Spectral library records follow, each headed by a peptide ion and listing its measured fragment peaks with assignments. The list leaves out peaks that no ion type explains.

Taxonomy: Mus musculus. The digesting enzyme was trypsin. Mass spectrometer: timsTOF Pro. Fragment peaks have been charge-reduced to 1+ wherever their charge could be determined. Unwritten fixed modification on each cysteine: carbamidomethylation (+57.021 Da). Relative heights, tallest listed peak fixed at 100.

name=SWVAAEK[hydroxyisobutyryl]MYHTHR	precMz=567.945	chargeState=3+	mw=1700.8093
m/z  Intensität [%]  Zuordnung
274.118  4  b2
373.192  3  b3
444.228  3  b4
529.768  2  y7^2+
594.285  4  y8^2+
844.385  1  y6
1258.602  18  y9
1329.641  59  y10
1428.706  100  y11
1614.805  3  y12
1701.819  44  p
How sure: highly likely, 90%

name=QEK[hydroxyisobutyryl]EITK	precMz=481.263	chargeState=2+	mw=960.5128
m/z  Intensität [%]  Zuordnung
258.108  13  b2
455.212  40  b3-NH3
472.257  100  p-H2O^2+
490.293  18  y4
583.270  30  b4-H2O
584.258  28  b4-NH3
601.279  16  b4
686.415  9  y5-H2O
704.413  49  y5
714.362  10  b5
815.403  7  b6
833.461  34  y6
How sure: highly likely, 90%

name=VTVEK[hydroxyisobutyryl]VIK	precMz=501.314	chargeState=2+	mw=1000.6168
m/z  Intensität [%]  Zuordnung
260.196  1  y2
443.251  2  internal VEK[hydroxyisobutyryl]
451.784  4  y7^2+
492.311  8  p-H2O^2+
573.396  7  y4
625.363  1  b5-H2O
643.367  5  b5
684.422  4  y5-H2O
702.441  42  y5
714.436  1  a6
724.426  2  b6-H2O
742.433  6  b6
783.496  1  y6-H2O
801.509  100  y6
837.509  1  b7-H2O
855.519  3  b7
884.547  3  y7-H2O
902.558  49  y7
1001.623  54  p
How sure: highly likely, 90%

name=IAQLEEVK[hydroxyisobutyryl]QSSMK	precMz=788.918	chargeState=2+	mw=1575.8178
m/z  Intensität [%]  Zuordnung
313.187  6  b3
365.186  2  y3
442.228  1  internal AQLE
452.216  5  y4
555.315  5  b5
580.275  10  y5
684.357  6  b6
783.425  7  b7
794.407  15  y6
893.475  8  y7
997.560  5  b8
1022.521  11  y8
1125.615  4  b9
1151.562  13  y9
1212.645  2  b10
1264.647  8  y10
1374.694  6  y11-H2O
1392.707  20  y11
1463.742  6  y12
1576.828  100  p
How sure: highly likely, 90%

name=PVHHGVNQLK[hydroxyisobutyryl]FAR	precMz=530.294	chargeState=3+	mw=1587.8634
m/z  Intensität [%]  Zuordnung
393.223  3  y3
524.617  4  p-NH3^3+
607.353  7  y4
720.436  2  y5
741.372  2  b7
869.437  4  b8
962.538  1  y7
1196.650  3  b10
1392.738  2  y11
1588.867  100  p
How sure: highly likely, 90%